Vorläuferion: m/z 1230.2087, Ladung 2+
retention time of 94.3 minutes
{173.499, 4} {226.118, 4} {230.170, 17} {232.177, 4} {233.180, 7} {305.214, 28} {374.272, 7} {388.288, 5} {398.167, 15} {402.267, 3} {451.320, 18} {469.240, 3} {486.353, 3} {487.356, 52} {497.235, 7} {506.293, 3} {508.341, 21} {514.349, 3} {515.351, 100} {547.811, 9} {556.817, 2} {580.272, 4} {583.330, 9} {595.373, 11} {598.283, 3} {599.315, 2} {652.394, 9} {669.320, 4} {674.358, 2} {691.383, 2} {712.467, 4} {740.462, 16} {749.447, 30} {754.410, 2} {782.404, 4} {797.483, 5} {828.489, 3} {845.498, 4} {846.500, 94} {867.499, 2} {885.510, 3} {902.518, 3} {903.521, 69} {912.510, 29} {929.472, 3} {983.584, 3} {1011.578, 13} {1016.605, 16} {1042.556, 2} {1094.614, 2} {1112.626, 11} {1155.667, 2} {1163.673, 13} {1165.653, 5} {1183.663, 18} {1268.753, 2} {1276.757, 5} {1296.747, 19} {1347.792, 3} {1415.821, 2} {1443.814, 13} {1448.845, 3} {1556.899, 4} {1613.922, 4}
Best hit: [+304.2071]-PLPQGDVTALFLGPPGSGK[+304.2071]
Confidence: 99%
Elemental formula: C101[13C]14H185N23[15N]4O31
Error: -2.1 ppm
Intensity explained: 86%
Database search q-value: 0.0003
Residues whose order the peaks leave open: P3-Q4
Annotated peaks:
{173.499, 4} [none] {226.118, 4} [int PQ] {230.170, 17} [none] {232.177, 4} [none] {233.180, 7} [none] {305.214, 28} [tag ion] {374.272, 7} [a1] {388.288, 5} [none] {398.167, 15} [int PQGD] {402.267, 3} [b1] {451.320, 18} [y1] {469.240, 3} [none] {486.353, 3} [none] {487.356, 52} [a2] {497.235, 7} [int PQGDV] {506.293, 3} [none] {508.341, 21} [y2] {514.349, 3} [none] {515.351, 100} [b2] {547.811, 9} [none] {556.817, 2} [none] {580.272, 4} [none] {583.330, 9} [none] {595.373, 11} [y3] {598.283, 3} [int PQGDVT] {599.315, 2} [none] {652.394, 9} [y4] {669.320, 4} [none] {674.358, 2} [none] {691.383, 2} [none] {712.467, 4} [a4] {740.462, 16} [b4] {749.447, 30} [y5] {754.410, 2} [none] {782.404, 4} [none] {797.483, 5} [b5] {828.489, 3} [y6-H2O] {845.498, 4} [none] {846.500, 94} [y6] {867.499, 2} [none] {885.510, 3} [y7-H2O] {902.518, 3} [none] {903.521, 69} [y7] {912.510, 29} [b6] {929.472, 3} [none] {983.584, 3} [a7] {1011.578, 13} [b7] {1016.605, 16} [y8] {1042.556, 2} [none] {1094.614, 2} [b8-H2O] {1112.626, 11} [b8] {1155.667, 2} [a9] {1163.673, 13} [y9] {1165.653, 5} [b9-H2O] {1183.663, 18} [b9] {1268.753, 2} [a10] {1276.757, 5} [y10] {1296.747, 19} [b10] {1347.792, 3} [y11] {1415.821, 2} [a11] {1443.814, 13} [b11] {1448.845, 3} [y12] {1556.899, 4} [b12] {1613.922, 4} [b13]

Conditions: Biological source: Rattus norvegicus. Experimental condition: material: whole brain. Enzyme: trypsin. Mass spectrometer Orbitrap Fusion, fragmentation HCD.